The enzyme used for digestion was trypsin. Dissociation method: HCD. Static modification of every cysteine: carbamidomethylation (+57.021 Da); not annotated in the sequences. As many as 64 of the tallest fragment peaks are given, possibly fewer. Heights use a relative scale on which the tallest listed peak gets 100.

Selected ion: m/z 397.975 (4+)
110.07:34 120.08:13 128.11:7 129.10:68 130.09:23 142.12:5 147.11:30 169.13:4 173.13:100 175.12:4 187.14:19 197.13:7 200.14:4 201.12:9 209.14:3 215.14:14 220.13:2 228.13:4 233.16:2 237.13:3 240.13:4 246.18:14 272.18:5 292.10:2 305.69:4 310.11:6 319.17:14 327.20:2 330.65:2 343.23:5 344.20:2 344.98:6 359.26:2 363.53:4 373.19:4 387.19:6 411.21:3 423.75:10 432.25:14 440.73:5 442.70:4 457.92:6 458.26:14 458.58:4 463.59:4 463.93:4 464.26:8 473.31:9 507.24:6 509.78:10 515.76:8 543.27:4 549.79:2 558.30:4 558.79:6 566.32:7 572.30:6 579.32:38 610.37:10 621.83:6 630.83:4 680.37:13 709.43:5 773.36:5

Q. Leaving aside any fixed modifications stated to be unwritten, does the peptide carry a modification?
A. None.

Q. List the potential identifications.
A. {"SIKELGDHVHNLVK": "99%"}

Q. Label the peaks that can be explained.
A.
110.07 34 H immonium
120.08 13 n/a
128.11 7 n/a
129.10 68 y1-H2O
130.09 23 y1-NH3
142.12 5 n/a
147.11 30 y1
169.13 4 n/a
173.13 100 a2
175.12 4 n/a
187.14 19 n/a
197.13 7 n/a
200.14 4 internal NL-CO
201.12 9 b2
209.14 3 internal HV-CO
215.14 14 n/a
220.13 2 n/a
228.13 4 internal NL
233.16 2 n/a
237.13 3 internal HV
240.13 4 n/a
246.18 14 y2
272.18 5 n/a
292.10 2 n/a
305.69 4 y5++
310.11 6 internal GDH
319.17 14 n/a
327.20 2 internal NLV
330.65 2 n/a
343.23 5 n/a
344.20 2 n/a
344.98 6 n/a
359.26 2 y3
363.53 4 n/a
373.19 4 n/a
387.19 6 n/a
411.21 3 n/a
423.75 10 y7++
432.25 14 n/a
440.73 5 b8++
442.70 4 n/a
457.92 6 n/a
458.26 14 b4
458.58 4 n/a
463.59 4 y12+++
463.93 4 y12+++ 13C
464.26 8 internal VHNL
473.31 9 y4
507.24 6 n/a
509.78 10 y9++
515.76 8 n/a
543.27 4 n/a
549.79 2 b10-H2O++
558.30 4 n/a
558.79 6 b10++
566.32 7 y10++
572.30 6 n/a
579.32 38 n/a
610.37 10 y5
621.83 6 y11-H2O++
630.83 4 y11++
680.37 13 n/a
709.43 5 y6
773.36 5 n/a

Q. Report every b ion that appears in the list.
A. b2, b4, b8 and b10.